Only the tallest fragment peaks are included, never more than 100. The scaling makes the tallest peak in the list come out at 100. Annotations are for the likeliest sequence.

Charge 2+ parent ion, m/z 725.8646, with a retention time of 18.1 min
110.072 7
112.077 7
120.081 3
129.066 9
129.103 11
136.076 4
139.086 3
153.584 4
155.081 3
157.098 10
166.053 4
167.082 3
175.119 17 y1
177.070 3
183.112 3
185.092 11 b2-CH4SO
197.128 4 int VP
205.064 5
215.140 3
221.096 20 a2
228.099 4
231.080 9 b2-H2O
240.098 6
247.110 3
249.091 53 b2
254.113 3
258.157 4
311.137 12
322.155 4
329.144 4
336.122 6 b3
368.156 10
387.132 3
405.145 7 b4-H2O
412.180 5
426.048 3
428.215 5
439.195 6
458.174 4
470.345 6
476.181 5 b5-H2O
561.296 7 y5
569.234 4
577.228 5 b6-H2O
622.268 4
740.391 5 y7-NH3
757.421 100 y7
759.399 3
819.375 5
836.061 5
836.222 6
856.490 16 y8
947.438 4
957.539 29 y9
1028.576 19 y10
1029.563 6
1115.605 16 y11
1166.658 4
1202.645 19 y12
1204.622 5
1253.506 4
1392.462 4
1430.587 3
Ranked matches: {"M[Oxidation]TSSATVPVSLGER": 0.99}
Molecular formula: C59H103N17O23S; Monoisotopic mass: 1449.7133 Da; Mass error: +0.9 ppm; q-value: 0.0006; Organism: Nitrospira moscoviensis; Observed mass: 1449.715 Da; Stretches of unproven order: M1-T2, P8-V9, S10-E13

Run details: Species of origin: Nitrospira moscoviensis. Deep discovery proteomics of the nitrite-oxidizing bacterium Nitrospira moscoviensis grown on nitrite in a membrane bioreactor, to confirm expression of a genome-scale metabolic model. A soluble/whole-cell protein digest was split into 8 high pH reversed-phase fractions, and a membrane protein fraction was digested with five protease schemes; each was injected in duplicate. Experimental condition: strain: M-1; genome: NZ_CP011801.1; material: cells; medium: NOB mineral salts medium with nitrite; setting: membrane bioreactor, steady state; extract: membrane protein fraction (DDM solubilised). Digestion protease: trypsin. Which instrument? Q Exactive.